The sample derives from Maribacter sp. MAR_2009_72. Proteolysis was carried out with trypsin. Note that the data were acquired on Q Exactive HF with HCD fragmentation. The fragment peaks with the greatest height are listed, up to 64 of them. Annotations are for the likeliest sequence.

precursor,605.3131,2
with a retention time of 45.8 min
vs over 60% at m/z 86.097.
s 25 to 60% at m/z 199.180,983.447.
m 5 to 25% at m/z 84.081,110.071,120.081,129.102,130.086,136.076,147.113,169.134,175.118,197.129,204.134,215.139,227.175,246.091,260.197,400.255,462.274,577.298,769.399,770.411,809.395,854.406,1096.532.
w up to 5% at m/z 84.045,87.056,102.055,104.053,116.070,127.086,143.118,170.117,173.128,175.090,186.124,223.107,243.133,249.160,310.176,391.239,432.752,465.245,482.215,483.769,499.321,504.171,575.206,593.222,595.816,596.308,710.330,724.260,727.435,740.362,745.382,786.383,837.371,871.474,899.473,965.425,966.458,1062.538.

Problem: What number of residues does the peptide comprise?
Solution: The peptide has 10 residues.

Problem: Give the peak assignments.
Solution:
147.113  y1
260.197  y2
391.239  y3
462.274  y4
577.298  y5
740.362  y6
854.406  y7
983.447  y8
1096.532  y9
227.175  b2
129.102  y1-H2O
130.086  y1-NH3
199.180  a2
596.308  prec-H2O²⁺
215.139  internal IE-CO
243.133  internal IE
84.045  imm(E-H2O)
84.081  imm(K-NH3)
86.097  imm(L/I)
87.056  imm(N)
102.055  imm(E)
104.053  imm(M)
136.076  imm(Y)

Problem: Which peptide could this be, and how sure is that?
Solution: IIENYDAMIK, probability 99%

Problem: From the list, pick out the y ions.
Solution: y1, y2, y3, y4, y5, y6, y7, y8 and y9.

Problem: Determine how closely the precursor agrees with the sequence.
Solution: Since the calculated m/z is 605.3128, the error works out to +0.4 ppm.